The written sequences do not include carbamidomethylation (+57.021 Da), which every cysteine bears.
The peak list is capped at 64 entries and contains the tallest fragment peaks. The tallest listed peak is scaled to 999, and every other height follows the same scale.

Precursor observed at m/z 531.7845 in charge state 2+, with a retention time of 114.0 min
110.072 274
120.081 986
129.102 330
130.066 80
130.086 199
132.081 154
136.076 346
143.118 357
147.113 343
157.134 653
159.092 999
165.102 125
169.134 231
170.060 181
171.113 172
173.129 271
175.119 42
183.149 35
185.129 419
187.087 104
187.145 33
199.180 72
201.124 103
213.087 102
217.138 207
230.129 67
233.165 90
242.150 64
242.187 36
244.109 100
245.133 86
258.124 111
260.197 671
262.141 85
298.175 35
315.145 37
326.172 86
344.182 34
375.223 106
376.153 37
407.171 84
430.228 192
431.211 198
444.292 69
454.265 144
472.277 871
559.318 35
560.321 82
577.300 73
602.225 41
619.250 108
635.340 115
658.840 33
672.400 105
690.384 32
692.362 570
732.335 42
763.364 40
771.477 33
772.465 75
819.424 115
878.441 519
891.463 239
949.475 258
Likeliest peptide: IAWGYPN(deam)LK
Assignment confidence: high, 99%
Alternatives: none close
Modified residues: deamidation on N7
Calculated mass: 1061.5546 Da
Assignments: 129.102 -> y(1)-H2O; 130.086 -> y(1)-NH3; 136.076 -> immonium Y; 147.113 -> y(1); 157.134 -> a(2); 159.092 -> immonium W; 185.129 -> b(2); 213.087 -> int PN(deam); 230.129 -> int AW-CO; 242.187 -> y(2)-H2O; 244.109 -> int WG; 258.124 -> int AW; 260.197 -> y(2); 315.145 -> int AWG; 326.172 -> int PN(deam)L; 375.223 -> y(3); 376.153 -> int YPN(deam); 407.171 -> int WGY; 431.211 -> y(7)-NH3++; 454.265 -> y(4)-H2O; 472.277 -> y(4); 635.340 -> y(5); 692.362 -> y(6); 878.441 -> y(7); 949.475 -> y(8)

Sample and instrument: Derived from Homo sapiens. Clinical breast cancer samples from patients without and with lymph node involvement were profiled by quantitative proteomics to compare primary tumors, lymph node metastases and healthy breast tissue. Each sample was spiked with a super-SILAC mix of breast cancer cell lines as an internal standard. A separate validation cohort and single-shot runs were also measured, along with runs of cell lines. Fragmentation by HCD.